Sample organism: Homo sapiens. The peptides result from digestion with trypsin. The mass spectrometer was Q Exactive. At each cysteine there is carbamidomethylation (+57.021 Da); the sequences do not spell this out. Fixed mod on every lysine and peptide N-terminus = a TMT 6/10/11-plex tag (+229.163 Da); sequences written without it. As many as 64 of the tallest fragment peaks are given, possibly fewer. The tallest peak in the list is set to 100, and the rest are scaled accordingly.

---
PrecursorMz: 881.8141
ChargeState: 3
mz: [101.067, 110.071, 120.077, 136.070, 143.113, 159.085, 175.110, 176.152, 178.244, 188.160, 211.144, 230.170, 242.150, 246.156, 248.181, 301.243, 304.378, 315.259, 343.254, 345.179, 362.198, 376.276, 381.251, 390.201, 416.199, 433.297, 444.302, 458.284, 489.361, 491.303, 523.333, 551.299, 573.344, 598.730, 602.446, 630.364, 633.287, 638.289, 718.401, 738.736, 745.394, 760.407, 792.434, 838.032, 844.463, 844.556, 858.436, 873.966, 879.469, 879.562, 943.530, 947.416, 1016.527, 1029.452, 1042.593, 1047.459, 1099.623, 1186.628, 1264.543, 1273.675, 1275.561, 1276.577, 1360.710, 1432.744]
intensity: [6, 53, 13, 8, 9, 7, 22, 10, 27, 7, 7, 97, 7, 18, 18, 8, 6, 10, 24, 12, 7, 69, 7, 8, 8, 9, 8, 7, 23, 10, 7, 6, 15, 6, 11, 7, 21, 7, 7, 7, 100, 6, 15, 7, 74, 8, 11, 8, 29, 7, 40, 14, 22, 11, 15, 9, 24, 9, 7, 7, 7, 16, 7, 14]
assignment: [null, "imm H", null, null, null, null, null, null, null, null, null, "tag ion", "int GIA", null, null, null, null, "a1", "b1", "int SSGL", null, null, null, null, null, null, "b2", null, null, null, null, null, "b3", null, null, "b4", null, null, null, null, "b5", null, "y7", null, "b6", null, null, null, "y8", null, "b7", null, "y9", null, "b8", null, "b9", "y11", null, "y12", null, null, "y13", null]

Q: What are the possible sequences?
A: ITEGDVVVGIASSGLHSNGFSLVR, very strong, 99%